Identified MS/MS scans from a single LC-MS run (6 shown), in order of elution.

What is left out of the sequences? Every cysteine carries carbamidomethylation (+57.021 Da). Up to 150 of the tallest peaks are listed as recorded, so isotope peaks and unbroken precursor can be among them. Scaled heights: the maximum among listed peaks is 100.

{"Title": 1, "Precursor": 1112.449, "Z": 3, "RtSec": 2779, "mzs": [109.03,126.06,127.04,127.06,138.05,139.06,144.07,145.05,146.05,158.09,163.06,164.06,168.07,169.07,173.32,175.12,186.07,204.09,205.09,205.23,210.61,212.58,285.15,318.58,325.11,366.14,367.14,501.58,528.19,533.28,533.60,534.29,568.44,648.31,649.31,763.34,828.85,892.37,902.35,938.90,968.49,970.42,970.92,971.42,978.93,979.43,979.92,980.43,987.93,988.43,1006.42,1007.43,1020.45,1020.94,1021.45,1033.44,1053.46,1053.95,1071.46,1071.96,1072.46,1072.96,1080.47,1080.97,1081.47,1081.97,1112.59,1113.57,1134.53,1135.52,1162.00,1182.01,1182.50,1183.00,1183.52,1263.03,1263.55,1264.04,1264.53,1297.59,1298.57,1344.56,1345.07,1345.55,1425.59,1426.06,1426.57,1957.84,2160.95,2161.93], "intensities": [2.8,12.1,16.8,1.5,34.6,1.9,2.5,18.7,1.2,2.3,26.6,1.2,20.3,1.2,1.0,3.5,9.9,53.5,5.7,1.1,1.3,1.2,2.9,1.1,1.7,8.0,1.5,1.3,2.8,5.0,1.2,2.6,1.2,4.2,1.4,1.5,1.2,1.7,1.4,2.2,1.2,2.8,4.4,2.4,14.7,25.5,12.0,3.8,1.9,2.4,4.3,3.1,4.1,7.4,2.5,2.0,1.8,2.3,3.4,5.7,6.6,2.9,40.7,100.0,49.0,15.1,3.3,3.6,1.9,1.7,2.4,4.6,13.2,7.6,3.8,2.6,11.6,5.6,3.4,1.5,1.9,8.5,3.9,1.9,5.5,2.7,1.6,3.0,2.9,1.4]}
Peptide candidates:
* NAVN[Glycan:HexNAc2Hex6]CTYKNEDDCVVR, very likely, 90%
Chemical formula: C130H211N27O70S2
Cleavages seen: 9 of 15
Peak annotations: 175.12 (y(1)) | 533.28 (y(4)) | 648.31 (y(5)) | 763.34 (y(6)) | 892.37 (y(7)) | 1006.42 (y(8)) | 1134.53 (y(9)) | 1297.59 (y(10)) | 285.15 (b(3)) | 158.09 (a(2)) | 138.05 (ox HexNAc fragment) | 144.07 (ox HexNAc fragment) | 168.07 (ox HexNAc-2H2O) | 186.07 (ox HexNAc-H2O) | 204.09 (ox HexNAc) | 366.14 (ox HexHexNAc) | 528.19 (ox Hex2HexNAc) | 978.93 (Y0++) | 1080.47 (Y1++) | 1182.01 (Y2++) | 1263.03 (Y3++) | 139.06 (ox HexNAc fragment M+1) | 169.07 (ox HexNAc-2H2O M+1) | 205.09 (ox HexNAc M+1) | 367.14 (ox HexHexNAc M+1) | 534.29 (y(4) M+1) | 649.31 (y(5) M+1) | 979.43 (Y0++ M+1) | 979.92 (Y0++ M+2) | 980.43 (Y0++ M+3) | 1007.43 (y(8) M+1) | 1080.97 (Y1++ M+1) | 1081.47 (Y1++ M+2) | 1081.97 (Y1++ M+3)

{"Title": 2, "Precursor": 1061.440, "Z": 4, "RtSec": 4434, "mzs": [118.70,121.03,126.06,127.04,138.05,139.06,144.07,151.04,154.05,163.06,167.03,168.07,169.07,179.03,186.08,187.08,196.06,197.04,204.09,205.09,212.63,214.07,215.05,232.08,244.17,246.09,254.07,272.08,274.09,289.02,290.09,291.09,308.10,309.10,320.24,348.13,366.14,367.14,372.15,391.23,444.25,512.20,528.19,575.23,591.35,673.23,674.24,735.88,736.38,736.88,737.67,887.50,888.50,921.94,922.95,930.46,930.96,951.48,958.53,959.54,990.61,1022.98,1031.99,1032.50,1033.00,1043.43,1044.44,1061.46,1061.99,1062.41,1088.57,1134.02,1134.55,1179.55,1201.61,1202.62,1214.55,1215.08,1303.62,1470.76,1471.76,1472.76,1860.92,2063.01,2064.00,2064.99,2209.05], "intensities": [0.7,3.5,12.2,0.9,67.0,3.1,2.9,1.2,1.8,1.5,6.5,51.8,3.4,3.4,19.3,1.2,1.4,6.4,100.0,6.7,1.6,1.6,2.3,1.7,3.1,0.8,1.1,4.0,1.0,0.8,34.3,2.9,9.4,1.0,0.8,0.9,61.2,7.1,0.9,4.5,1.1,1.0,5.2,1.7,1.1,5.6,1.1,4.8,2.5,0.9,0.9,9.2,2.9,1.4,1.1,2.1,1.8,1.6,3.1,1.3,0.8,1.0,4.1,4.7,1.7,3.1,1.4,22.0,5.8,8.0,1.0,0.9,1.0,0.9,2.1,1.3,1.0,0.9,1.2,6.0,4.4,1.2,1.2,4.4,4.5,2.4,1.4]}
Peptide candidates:
* SN[Glycan:HexNAc4Hex5Fuc1NeuGc2]STPATNEAPQATVFPK, very likely, 90%
Chemical formula: C170H272N28O96
Cleavages seen: 7 of 17
Peak annotations: 244.17 (y(2)) | 391.23 (y(3)) | 591.35 (y(5)) | 887.50 (y(8)) | 444.25 (y(8)++) | 958.53 (y(9)) | 1201.61 (y(11)) | 1470.76 (y(14)) | 735.88 (y(14)++) | 138.05 (ox HexNAc fragment) | 144.07 (ox HexNAc fragment) | 168.07 (ox HexNAc-2H2O) | 186.08 (ox HexNAc-H2O) | 204.09 (ox HexNAc) | 290.09 (ox NeuGc-H2O) | 308.10 (ox NeuGc) | 366.14 (ox HexHexNAc) | 528.19 (ox Hex2HexNAc) | 930.46 (Y0++) | 1031.99 (Y1++) | 1214.55 (Y3++) | 2063.01 (Y1) | 2209.05 (Y1+Fuc) | 139.06 (ox HexNAc fragment M+1) | 169.07 (ox HexNAc-2H2O M+1) | 187.08 (ox HexNAc-H2O M+1) | 205.09 (ox HexNAc M+1) | 291.09 (ox NeuGc-H2O M+1) | 309.10 (ox NeuGc M+1) | 367.14 (ox HexHexNAc M+1) | 736.38 (y(14)++ M+1) | 736.88 (y(14)++ M+2) | 888.50 (y(8) M+1) | 930.96 (Y0++ M+1) | 959.54 (y(9) M+1) | 1032.50 (Y1++ M+1) | 1033.00 (Y1++ M+2) | 1202.62 (y(11) M+1) | 1471.76 (y(14) M+1) | 1472.76 (y(14) M+2)

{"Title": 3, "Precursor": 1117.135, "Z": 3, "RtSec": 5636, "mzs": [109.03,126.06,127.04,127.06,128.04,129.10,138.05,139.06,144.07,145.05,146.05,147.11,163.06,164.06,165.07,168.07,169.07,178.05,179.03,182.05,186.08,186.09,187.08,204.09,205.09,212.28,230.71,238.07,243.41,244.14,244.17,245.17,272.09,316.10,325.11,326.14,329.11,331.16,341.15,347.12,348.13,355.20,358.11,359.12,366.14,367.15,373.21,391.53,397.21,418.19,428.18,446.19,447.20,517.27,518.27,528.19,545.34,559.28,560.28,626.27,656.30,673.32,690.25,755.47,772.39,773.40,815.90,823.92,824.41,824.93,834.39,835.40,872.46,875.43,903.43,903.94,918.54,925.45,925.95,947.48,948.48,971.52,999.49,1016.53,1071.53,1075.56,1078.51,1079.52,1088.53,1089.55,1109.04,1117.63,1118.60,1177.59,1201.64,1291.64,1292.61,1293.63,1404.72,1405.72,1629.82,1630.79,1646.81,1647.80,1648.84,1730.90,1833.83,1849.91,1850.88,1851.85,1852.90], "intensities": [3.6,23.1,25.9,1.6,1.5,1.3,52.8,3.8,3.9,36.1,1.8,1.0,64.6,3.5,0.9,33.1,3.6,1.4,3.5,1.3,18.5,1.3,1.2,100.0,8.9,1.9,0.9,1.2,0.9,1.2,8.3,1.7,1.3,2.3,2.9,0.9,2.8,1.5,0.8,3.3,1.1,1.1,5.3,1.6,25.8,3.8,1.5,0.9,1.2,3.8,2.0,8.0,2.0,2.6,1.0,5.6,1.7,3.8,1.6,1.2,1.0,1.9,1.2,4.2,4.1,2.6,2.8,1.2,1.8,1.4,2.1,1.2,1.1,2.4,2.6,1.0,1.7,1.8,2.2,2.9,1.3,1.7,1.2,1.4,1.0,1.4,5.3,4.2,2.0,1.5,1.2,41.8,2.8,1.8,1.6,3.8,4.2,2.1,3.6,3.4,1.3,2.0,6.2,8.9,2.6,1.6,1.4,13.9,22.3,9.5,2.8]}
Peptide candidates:
* DSSGVINVMLN[Glycan:HexNAc2Hex8]GSEPK, very likely, 90%
Chemical formula: C132H221N21O76S
Cleavages seen: 10 of 15
Peak annotations: 244.17 (y(2)) | 373.21 (y(3)) | 517.27 (y(5)) | 875.43 (y(8)) | 1088.53 (y(10)) | 1201.64 (y(11)) | 347.12 (b(4)) | 446.19 (b(5)) | 559.28 (b(6)) | 673.32 (b(7)) | 772.39 (b(8)) | 903.43 (b(9)) | 1016.53 (b(10)) | 129.10 (y(1)-H2O) | 355.20 (y(3)-H2O) | 1071.53 (y(10)-NH3) | 272.09 (b(3)-H2O) | 329.11 (b(4)-H2O) | 428.18 (b(5)-H2O) | 999.49 (b(10)-NH3) | 418.19 (a(5)) | 138.05 (ox HexNAc fragment) | 144.07 (ox HexNAc fragment) | 168.07 (ox HexNAc-2H2O) | 186.08 (ox HexNAc-H2O) | 204.09 (ox HexNAc) | 366.14 (ox HexHexNAc) | 528.19 (ox Hex2HexNAc) | 823.92 (Y0++) | 925.45 (Y1++) | 1646.81 (Y0) | 1849.91 (Y1) | 139.06 (ox HexNAc fragment M+1) | 169.07 (ox HexNAc-2H2O M+1) | 187.08 (ox HexNAc-H2O M+1) | 205.09 (ox HexNAc M+1) | 245.17 (y(2) M+1) | 348.13 (b(4) M+1) | 367.15 (ox HexHexNAc M+1) | 518.27 (y(5) M+1) | 773.40 (b(8) M+1) | 824.41 (Y0++ M+1) | 925.95 (Y1++ M+1) | 1647.80 (Y0 M+1)

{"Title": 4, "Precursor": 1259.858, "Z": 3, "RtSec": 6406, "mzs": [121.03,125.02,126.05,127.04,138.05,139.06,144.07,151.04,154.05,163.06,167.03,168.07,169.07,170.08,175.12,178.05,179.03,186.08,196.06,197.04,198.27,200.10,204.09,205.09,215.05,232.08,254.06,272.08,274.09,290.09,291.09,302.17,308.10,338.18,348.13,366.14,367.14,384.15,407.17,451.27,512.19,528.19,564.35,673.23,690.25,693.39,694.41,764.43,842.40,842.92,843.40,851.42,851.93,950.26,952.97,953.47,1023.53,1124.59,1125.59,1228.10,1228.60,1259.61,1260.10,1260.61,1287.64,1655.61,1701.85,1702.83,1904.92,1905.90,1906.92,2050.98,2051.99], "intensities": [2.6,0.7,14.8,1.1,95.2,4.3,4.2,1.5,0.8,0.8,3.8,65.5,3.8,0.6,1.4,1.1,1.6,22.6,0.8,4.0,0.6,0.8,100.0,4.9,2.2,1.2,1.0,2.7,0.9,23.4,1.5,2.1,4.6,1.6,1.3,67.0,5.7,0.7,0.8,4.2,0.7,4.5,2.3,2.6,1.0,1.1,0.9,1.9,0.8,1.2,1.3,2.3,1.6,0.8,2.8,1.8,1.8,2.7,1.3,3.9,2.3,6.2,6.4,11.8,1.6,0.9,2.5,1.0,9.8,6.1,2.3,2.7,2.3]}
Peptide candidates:
* AQTN[Glycan:HexNAc4Hex5Fuc1NeuGc1]YTCVAEILYR, very likely, 90%
Chemical formula: C153H245N25O82S
Cleavages seen: 9 of 13
Peak annotations: 175.12 (y(1)) | 338.18 (y(2)) | 451.27 (y(3)) | 564.35 (y(4)) | 693.39 (y(5)) | 764.43 (y(6)) | 1023.53 (y(8)) | 1124.59 (y(9)) | 1287.64 (y(10)) | 138.05 (ox HexNAc fragment) | 144.07 (ox HexNAc fragment) | 168.07 (ox HexNAc-2H2O) | 186.08 (ox HexNAc-H2O) | 204.09 (ox HexNAc) | 290.09 (ox NeuGc-H2O) | 308.10 (ox NeuGc) | 366.14 (ox HexHexNAc) | 528.19 (ox Hex2HexNAc) | 851.42 (Y0++) | 952.97 (Y1++) | 1701.85 (Y0) | 1904.92 (Y1) | 2050.98 (Y1+Fuc) | 139.06 (ox HexNAc fragment M+1) | 169.07 (ox HexNAc-2H2O M+1) | 205.09 (ox HexNAc M+1) | 291.09 (ox NeuGc-H2O M+1) | 367.14 (ox HexHexNAc M+1) | 851.93 (Y0++ M+1) | 953.47 (Y1++ M+1) | 1125.59 (y(9) M+1) | 2051.99 (Y1+Fuc M+1)

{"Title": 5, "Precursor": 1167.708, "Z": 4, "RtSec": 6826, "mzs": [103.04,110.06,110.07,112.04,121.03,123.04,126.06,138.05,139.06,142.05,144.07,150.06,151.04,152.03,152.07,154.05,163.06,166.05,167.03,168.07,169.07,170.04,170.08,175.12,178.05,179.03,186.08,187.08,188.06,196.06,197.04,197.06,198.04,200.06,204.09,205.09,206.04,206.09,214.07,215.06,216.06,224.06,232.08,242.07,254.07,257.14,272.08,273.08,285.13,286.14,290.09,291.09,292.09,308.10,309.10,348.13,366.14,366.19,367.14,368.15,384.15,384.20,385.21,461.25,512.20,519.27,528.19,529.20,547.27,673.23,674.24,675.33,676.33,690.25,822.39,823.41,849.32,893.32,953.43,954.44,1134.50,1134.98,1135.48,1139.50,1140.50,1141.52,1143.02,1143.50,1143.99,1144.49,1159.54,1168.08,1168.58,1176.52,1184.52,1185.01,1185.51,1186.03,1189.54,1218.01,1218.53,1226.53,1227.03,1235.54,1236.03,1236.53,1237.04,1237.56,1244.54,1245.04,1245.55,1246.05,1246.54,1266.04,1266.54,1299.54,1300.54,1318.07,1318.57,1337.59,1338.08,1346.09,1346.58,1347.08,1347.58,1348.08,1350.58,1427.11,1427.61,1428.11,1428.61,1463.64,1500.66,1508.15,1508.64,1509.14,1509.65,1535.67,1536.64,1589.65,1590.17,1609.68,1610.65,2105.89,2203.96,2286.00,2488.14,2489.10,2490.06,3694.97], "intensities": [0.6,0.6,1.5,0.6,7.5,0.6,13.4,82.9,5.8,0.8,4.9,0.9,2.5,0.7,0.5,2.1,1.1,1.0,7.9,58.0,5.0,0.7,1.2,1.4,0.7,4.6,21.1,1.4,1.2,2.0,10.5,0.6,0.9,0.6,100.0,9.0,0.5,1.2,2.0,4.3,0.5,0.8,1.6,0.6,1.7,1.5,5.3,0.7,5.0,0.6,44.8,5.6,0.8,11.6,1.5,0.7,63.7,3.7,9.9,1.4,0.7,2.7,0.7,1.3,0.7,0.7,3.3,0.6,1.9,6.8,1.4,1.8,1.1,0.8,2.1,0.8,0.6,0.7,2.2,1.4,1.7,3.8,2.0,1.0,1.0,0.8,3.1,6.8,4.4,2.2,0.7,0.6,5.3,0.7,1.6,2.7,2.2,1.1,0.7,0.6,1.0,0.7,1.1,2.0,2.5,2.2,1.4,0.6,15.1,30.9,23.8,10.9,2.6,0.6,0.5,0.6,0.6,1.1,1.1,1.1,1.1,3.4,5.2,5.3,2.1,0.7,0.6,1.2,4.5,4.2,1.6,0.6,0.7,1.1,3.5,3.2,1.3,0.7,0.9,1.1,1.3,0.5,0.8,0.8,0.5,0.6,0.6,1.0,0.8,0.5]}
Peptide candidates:
* HFVYQFMGECYFTNGTQR, glycosylated (about 2383 Da of glycan, composition uncertain), very likely, 90%
Peak annotations: 175.12 (y(1)) | 461.25 (y(4)) | 285.13 (b(2)) | 384.20 (b(3)) | 547.27 (b(4)) | 675.33 (b(5)) | 822.39 (b(6)) | 953.43 (b(7)) | 366.19 (b(3)-H2O) | 257.14 (a(2)) | 519.27 (a(4)) | 138.05 (ox HexNAc fragment) | 144.07 (ox HexNAc fragment) | 168.07 (ox HexNAc-2H2O) | 186.08 (ox HexNAc-H2O) | 204.09 (ox HexNAc) | 290.09 (ox NeuGc-H2O) | 308.10 (ox NeuGc) | 366.14 (ox HexHexNAc) | 528.19 (ox Hex2HexNAc) | 1143.02 (Y0++) | 1244.54 (Y1++) | 1346.09 (Y2++) | 1427.11 (Y3++) | 1508.15 (Y4++) | 110.07 (H immonium) | 139.06 (ox HexNAc fragment M+1) | 169.07 (ox HexNAc-2H2O M+1) | 187.08 (ox HexNAc-H2O M+1) | 205.09 (ox HexNAc M+1) | 206.09 (ox HexNAc M+2) | 286.14 (b(2) M+1) | 291.09 (ox NeuGc-H2O M+1) | 292.09 (ox NeuGc-H2O M+2) | 309.10 (ox NeuGc M+1) | 367.14 (ox HexHexNAc M+1) | 368.15 (ox HexHexNAc M+2) | 385.21 (b(3) M+1) | 529.20 (ox Hex2HexNAc M+1) | 676.33 (b(5) M+1) | 1245.04 (Y1++ M+1) | 1245.55 (Y1++ M+2) | 1246.05 (Y1++ M+3) | 1508.64 (Y4++ M+1) | 1509.14 (Y4++ M+2) | 1509.65 (Y4++ M+3)

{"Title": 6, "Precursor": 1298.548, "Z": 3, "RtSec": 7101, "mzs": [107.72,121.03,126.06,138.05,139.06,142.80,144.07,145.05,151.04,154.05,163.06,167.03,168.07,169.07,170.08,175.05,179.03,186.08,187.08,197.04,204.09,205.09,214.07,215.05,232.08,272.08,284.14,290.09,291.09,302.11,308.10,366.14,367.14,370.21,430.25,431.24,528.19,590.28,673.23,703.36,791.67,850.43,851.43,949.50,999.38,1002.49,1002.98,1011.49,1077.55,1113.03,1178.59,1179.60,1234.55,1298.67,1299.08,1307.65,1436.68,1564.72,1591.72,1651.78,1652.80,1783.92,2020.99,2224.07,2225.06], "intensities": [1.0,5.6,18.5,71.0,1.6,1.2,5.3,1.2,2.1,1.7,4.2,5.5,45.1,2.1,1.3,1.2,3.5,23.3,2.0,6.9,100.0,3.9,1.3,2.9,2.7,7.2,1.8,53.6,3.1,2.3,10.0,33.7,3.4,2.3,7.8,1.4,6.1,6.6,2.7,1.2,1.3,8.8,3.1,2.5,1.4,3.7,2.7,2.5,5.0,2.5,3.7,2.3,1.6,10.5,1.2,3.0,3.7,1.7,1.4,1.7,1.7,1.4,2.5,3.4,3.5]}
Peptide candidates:
* ALN[Glycan:HexNAc3Hex4NeuGc2]ASQEETGAVFLCPWK picked at isotope +1, very likely, 90%
Chemical formula: C160H250N28O81S
Cleavages seen: 11 of 17
Peak annotations: 430.25 (y(3)) | 590.28 (y(4)) | 703.36 (y(5)) | 850.43 (y(6)) | 949.50 (y(7)) | 1077.55 (y(9)) | 1178.59 (y(10)) | 1307.65 (y(11)) | 1436.68 (y(12)) | 1564.72 (y(13)) | 1651.78 (y(14)) | 370.21 (b(4)) | 1591.72 (b(15)) | 138.05 (ox HexNAc fragment) | 144.07 (ox HexNAc fragment) | 168.07 (ox HexNAc-2H2O) | 186.08 (ox HexNAc-H2O) | 204.09 (ox HexNAc) | 290.09 (ox NeuGc-H2O) | 308.10 (ox NeuGc) | 366.14 (ox HexHexNAc) | 528.19 (ox Hex2HexNAc) | 2020.99 (Y0) | 2224.07 (Y1) | 284.14 (int PW) | 139.06 (ox HexNAc fragment M+1) | 169.07 (ox HexNAc-2H2O M+1) | 187.08 (ox HexNAc-H2O M+1) | 205.09 (ox HexNAc M+1) | 291.09 (ox NeuGc-H2O M+1) | 367.14 (ox HexHexNAc M+1) | 1179.60 (y(10) M+1) | 2225.06 (Y1 M+1)

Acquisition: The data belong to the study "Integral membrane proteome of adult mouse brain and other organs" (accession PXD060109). Origin (species): Mus musculus. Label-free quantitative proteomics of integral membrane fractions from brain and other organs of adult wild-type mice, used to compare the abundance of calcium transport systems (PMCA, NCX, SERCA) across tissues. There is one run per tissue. The sample: genotype: wild type; material: spleen; extract: integral membrane fraction (carbonate-extracted); time: adult. Digestion of the proteins employed trypsin.